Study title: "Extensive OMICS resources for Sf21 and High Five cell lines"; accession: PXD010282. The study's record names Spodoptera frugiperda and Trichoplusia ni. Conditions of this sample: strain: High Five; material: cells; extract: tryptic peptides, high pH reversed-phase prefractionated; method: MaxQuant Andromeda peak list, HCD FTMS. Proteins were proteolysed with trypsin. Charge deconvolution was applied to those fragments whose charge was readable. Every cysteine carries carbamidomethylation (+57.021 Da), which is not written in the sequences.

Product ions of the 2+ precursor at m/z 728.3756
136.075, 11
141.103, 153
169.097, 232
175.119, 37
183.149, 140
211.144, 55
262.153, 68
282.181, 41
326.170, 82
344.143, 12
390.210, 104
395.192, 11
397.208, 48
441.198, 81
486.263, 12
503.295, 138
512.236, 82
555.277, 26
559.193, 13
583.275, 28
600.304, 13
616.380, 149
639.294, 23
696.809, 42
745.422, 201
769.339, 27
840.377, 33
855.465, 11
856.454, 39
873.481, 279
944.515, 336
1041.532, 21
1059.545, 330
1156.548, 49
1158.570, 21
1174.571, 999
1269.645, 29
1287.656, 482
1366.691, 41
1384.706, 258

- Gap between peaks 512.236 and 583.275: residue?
  For a gap of 71.039, the match is alanine (A), with residue mass 71.037.

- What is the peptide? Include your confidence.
  1. APIDDAQEILQSR (0.99)

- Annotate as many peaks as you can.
  y1: 175.119
y2: 262.153
y3: 390.210
y4: 503.295
y5: 616.380
y6: 745.422
y7: 873.481
y8: 944.515
y9: 1059.545
y10: 1174.571
y11: 1287.656
y12: 1384.706
b2: 169.097
b3: 282.181
b4: 397.208
b5: 512.236
b6: 583.275
b8: 840.377
y4-NH3: 486.263
y7-H2O: 855.465
y7-NH3: 856.454
y9-H2O: 1041.532
y11-H2O: 1269.645
y12-H2O: 1366.691
a2: 141.103
a6: 555.277
internal PI-CO: 183.149
internal PI: 211.144
internal PID: 326.170
internal IDD: 344.143
internal PIDD: 441.198

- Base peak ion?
  The ion y10 gives the peak at m/z 1174.571; it corresponds to the last 10 residues (DDAQEILQSR), charge 1+.

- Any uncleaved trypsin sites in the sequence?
  No, none.

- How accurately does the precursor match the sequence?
  The computed m/z is 728.3755; the error is therefore +0.1 ppm.